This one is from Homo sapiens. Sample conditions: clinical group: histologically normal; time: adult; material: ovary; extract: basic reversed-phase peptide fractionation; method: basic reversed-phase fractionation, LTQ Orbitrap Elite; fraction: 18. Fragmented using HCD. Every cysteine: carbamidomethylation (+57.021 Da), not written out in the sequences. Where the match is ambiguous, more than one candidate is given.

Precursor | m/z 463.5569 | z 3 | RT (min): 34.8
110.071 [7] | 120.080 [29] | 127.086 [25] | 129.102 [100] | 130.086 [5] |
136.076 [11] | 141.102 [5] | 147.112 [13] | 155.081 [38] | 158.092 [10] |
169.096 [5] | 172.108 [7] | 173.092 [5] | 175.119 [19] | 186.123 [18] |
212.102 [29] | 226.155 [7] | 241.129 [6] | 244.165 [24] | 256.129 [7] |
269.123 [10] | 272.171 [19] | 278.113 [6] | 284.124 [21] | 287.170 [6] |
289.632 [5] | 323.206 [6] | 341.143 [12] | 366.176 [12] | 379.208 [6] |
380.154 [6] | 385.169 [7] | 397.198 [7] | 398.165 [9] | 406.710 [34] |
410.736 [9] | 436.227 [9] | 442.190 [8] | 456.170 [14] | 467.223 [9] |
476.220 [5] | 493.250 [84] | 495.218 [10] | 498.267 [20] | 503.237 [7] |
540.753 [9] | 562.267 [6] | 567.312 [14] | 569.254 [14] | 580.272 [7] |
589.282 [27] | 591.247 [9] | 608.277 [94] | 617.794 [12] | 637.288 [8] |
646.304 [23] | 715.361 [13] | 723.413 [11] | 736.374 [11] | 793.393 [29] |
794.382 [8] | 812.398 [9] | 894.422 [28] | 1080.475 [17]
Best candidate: PGGPGETGKN[+0.9840]GGFGR
Reliability: almost certain
PTMs: deamidation on N10
Chemical formula: C58H89N19O21
Calculated mass: 1387.6480 Da
Precursor mass error: +0.6 ppm
Species: Homo sapiens
Measured neutral mass: 1387.649 Da
Order not shown by the fragments: F13-G14
Marked peaks:
- 120.080: immonium F
- 127.086: a2
- 155.081: b2
- 158.092: y1-NH3
- 175.119: y1
- 186.123: GK internal
- 212.102: b3
- 269.123: GGPG internal
- 284.124: PGE internal
- 287.170: TGK internal
- 341.143: GPGE internal
- 366.176: b5
- 379.208: y3
- 385.169: PGET internal
- 397.198: y8(2+)
- 436.227: y4
- 442.190: PGETG internal
- 467.223: a6
- 476.220: y5-NH3
- 493.250: y5
- 495.218: b6
- 503.237: y10-H2O(2+)
- 540.753: y11(2+)
- 580.272: y12-H2O(2+)
- 589.282: y12(2+)
- 591.247: y6-NH3
- 608.277: y6
- 617.794: y13(2+)
- 646.304: y14(2+)
- 736.374: y7
- 793.393: y8